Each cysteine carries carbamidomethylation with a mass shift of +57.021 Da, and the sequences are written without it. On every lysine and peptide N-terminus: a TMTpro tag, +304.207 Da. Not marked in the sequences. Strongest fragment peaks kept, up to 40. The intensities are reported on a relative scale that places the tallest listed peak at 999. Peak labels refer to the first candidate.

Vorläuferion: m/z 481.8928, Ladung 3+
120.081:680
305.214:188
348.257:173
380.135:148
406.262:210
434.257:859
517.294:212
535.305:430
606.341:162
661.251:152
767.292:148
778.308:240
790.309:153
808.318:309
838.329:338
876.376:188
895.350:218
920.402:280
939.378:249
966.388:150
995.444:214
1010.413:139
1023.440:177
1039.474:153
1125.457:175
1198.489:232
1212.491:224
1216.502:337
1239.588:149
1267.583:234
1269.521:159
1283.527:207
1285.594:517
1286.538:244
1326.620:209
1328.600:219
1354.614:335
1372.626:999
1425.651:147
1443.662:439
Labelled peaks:
838.329 → y7+
1010.413 → y9+ +TA
434.257 → b1+ +E
535.305 → b2+ +T
606.341 → b3+ +A
920.402 → b5+ +FE(ca)
1267.583 → b8+ +FLS
1354.614 → b9+ +S
517.294 → b2-H2O+
406.262 → a1+
1239.588 → a8+
1326.620 → a9+
1443.662 → parent+
120.081 → imm F
305.214 → tag ion
Peptide call: ETAFEFLSSA and a calcium ion in place of two protons (+37.947 Da), position not fixed by the fragments, strong
From protein: Malate dehydrogenase, cytoplasmic (Mdh1, O88989)
Location: 325-334
Precursor neutral mass: 1442.657 Da

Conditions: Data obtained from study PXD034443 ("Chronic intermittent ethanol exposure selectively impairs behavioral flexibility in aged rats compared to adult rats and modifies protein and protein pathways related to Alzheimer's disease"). The sample was taken from Rattus norvegicus. Conditions of this sample: material: hippocampus; time: aged (70 weeks old at start); tmt mix: ethanol gavage and water gavage rats; fraction: 23. Digestion enzyme: trypsin. Tandem mass spectra were obtained on Q Exactive HF.